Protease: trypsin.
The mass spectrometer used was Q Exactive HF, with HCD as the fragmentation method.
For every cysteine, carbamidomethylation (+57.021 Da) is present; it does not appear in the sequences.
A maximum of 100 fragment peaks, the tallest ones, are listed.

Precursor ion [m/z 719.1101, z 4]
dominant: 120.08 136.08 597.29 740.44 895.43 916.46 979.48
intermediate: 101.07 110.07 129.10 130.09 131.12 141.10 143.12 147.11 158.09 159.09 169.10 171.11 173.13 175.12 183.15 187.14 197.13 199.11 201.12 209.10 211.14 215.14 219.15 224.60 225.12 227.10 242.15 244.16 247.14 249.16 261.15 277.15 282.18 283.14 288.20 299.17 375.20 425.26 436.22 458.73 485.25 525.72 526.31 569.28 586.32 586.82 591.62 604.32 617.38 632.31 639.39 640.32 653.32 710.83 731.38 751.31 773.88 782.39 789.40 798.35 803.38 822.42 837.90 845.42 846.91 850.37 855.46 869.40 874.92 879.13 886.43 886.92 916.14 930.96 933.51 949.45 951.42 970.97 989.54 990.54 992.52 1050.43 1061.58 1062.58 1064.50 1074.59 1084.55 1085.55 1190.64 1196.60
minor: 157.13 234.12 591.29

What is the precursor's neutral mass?
Computed: 2872.411 Da. Method: (m/z − 1.00728) × 4.

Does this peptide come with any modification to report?
No reportable modification.

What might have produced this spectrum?
LYAHFVNAPAPEWNRDHDTLTHLR
Estimated confidence: almost certain
Other possibilities: none in contention

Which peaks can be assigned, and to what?
110.07 -> imm(H) | 120.08 -> imm(F) | 136.08 -> imm(Y) | 141.10 -> int(AP-CO) | 158.09 -> y1-NH3 | 159.09 -> imm(W) | 169.10 -> int(AP) | 175.12 -> y1 | 187.14 -> int(TL-CO) | 197.13 -> int(TL-H2O) | 199.11 -> int(PE-CO) | 209.10 -> int(AH) | 215.14 -> int(TL) | 219.15 -> int(FV-CO) | 227.10 -> int(PE) | 234.12 -> b4-H2O²⁺ | 247.14 -> int(FV) | 249.16 -> a2 | 277.15 -> b2 | 283.14 -> int(NAP) | 288.20 -> y2 | 425.26 -> y3 | 458.73 -> b8²⁺ | 485.25 -> b4 | 526.31 -> y4 | 597.29 -> y14³⁺ | 604.32 -> a5 | 632.31 -> b5 | 639.39 -> y5 | 653.32 -> y16³⁺ | 731.38 -> b6 | 740.44 -> y6 | 773.88 -> y12-NH3²⁺ | 782.39 -> y12²⁺ | 798.35 -> int(PEWNRD) | 837.90 -> y13-H2O²⁺ | 845.42 -> b7 | 846.91 -> y13²⁺ | 855.46 -> y7 | 874.92 -> b15-H2O²⁺ | 886.43 -> y14-H2O²⁺ | 886.92 -> y14-NH3²⁺ | 895.43 -> y14²⁺ | 916.46 -> b8 | 930.96 -> y15²⁺ | 970.97 -> y16-NH3²⁺ | 979.48 -> y16²⁺ | 992.52 -> y8 | 1084.55 -> b10 | 1085.55 -> b10 iso1

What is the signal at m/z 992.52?
The ion y8 accounts for m/z 992.52: the last 8 residues (HDTLTHLR), charge 1+.

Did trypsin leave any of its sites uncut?
1, C-terminal to R15.

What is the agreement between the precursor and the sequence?
-1.5 ppm, based on a calculated m/z of 719.1112.